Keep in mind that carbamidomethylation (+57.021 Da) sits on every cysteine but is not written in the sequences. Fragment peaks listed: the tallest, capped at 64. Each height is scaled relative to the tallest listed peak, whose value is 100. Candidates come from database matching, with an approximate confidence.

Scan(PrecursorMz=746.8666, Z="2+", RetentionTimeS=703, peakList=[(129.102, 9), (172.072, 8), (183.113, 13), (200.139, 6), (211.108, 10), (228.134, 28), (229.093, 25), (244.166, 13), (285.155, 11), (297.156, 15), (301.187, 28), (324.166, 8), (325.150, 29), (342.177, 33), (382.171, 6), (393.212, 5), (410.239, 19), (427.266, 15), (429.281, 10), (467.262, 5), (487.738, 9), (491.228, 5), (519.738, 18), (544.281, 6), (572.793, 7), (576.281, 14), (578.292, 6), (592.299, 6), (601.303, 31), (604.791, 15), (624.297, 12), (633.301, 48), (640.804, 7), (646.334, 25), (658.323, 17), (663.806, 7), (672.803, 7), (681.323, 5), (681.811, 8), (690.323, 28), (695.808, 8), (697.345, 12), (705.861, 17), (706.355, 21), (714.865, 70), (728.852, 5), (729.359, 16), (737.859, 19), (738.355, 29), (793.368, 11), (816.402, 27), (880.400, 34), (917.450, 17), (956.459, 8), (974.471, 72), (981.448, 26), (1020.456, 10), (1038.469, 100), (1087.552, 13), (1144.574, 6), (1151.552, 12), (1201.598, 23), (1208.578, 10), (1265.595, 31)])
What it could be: {"LNGGLGTSM(+15.99)GCKGPK": 0.99}
PTMs: oxidation on M9; Calculated mass: 1491.7174 Da; Precursor mass error: +0.8 ppm; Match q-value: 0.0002; Measured neutral mass: 1491.719 Da; Order taken from the database: G10-C11, P14-K15
Assigned peaks: y2 244.166; y3 301.187; y4 429.281; y6 646.334; y7 793.368; y8 880.400; y9 981.448; y9++ 491.228; y10 1038.469; y10++ 519.738; y11 1151.552; y11++ 576.281; y12 1208.578; y12++ 604.791; y13 1265.595; y13++ 633.301; y14++ 690.323; b2 228.134; b3 285.155; b4 342.177; y1-H2O 129.102; y8-CH4SO 816.402; y9-CH4SO 917.450; y10-CH4SO 974.471; y10-H2O 1020.456; y10-CH4SO++ 487.738; y11-CH4SO 1087.552; y11-CH4SO++ 544.281; y12-CH4SO 1144.574; y12-CH4SO++ 572.793; y13-CH4SO 1201.598; y13-CH4SO++ 601.303; y13-H2O++ 624.297; y14-CH4SO++ 658.323; y14-H2O++ 681.323; y14-NH3++ 681.811; b2-NH3 211.108; b4-H2O 324.166; b4-NH3 325.150; a2 200.139; prec-CH4SO++ 714.865; prec-H2O++ 737.859; prec-NH3++ 738.355; NG internal 172.072; NGG internal 229.093

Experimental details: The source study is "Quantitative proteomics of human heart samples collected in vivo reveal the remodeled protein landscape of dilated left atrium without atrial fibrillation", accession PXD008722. The sample originates from Homo sapiens. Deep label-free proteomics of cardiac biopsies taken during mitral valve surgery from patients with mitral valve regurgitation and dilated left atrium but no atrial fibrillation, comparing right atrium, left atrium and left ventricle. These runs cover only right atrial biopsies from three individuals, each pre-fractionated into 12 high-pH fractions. Sample conditions: material: right atrium biopsy; clinical group: mitral valve regurgitation; fraction: 7. Digestion protease: trypsin. Acquisition: HCD on Q Exactive.